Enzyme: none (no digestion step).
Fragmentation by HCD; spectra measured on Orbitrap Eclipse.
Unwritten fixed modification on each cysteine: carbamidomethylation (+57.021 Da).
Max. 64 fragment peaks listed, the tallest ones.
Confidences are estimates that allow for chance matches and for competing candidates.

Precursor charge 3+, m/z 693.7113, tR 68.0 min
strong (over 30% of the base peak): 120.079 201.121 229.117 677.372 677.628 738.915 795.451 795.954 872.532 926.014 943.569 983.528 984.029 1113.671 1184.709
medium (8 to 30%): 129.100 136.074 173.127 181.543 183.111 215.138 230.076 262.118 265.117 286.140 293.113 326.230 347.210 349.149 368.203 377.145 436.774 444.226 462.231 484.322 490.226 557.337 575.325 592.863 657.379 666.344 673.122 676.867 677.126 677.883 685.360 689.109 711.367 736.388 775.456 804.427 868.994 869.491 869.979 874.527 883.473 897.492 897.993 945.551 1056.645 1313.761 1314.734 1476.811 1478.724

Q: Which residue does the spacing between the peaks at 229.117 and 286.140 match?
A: The step is 57.023; glycine (G) has residue mass 57.021 and matches it.

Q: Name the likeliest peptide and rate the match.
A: LDGGFIYEAGLAPYKLRPV - 99%

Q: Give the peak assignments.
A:
y2: 215.138
y4: 484.322
y7: 872.532
y7(2+): 436.774
y8: 943.569
y9: 1056.645
y10: 1113.671
y10(2+): 557.337
y11: 1184.709
y11(2+): 592.863
y12: 1313.761
y12(2+): 657.379
y13: 1476.811
y13(2+): 738.915
y14(2+): 795.451
y15(2+): 868.994
y16(2+): 897.492
y17(2+): 926.014
y18(2+): 983.528
b2: 229.117
b3: 286.140
b5: 490.226
a2: 201.121
a5: 462.231
int(DGG): 230.076
int(GGF): 262.118
int(YE-CO): 265.117
int(YE): 293.113
int(DGGF): 377.145
imm(F): 120.079
imm(Y): 136.074
y14(2+) 13C: 795.954
y15(2+) 13C: 869.491
y16(2+) 13C: 897.993
y18(2+) 13C: 984.029